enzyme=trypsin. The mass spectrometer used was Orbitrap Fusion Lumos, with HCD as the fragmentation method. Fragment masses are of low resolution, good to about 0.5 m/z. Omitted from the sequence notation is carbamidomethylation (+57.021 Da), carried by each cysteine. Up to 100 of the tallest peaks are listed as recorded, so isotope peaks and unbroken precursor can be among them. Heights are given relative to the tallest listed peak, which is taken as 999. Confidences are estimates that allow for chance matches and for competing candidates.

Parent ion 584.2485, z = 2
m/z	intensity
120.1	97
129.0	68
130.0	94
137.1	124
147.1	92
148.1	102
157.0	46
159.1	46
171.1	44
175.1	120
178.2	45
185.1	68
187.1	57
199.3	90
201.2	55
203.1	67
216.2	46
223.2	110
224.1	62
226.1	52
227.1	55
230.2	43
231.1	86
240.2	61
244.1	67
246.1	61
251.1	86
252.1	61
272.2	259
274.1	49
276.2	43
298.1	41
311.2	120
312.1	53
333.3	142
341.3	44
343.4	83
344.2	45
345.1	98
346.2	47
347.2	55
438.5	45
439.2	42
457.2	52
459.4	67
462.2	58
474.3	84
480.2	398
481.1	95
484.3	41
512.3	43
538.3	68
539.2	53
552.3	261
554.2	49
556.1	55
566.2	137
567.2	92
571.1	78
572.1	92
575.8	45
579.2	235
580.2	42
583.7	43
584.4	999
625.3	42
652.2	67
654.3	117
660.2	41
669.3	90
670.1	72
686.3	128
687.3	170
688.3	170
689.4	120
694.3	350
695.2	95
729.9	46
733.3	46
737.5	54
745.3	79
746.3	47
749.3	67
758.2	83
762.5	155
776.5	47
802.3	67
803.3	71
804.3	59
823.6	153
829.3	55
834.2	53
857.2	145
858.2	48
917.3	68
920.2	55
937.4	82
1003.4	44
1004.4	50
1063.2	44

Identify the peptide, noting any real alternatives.
DDNEDVFSAR (99%)

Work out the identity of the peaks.
- 175.1: y1
- 246.1: y2
- 333.3: y3
- 480.2: y4
- 579.2: y5
- 694.3: y6
- 823.6: y7
- 937.4: y8
- 231.1: b2
- 345.1: b3
- 457.2: b4-NH3
- 571.1: b5-H2O
- 572.1: b5-NH3
- 203.1: a2
- 120.1: F immonium
- 481.1: y4 13C
- 580.2: y5 13C
- 695.2: y6 13C

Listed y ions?
y1, y2, y3, y4, y5, y6, y7 and y8.

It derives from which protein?
Centrosome-associated protein 350 (CEP350, Q5VT06, Homo sapiens), residues 883 to 892.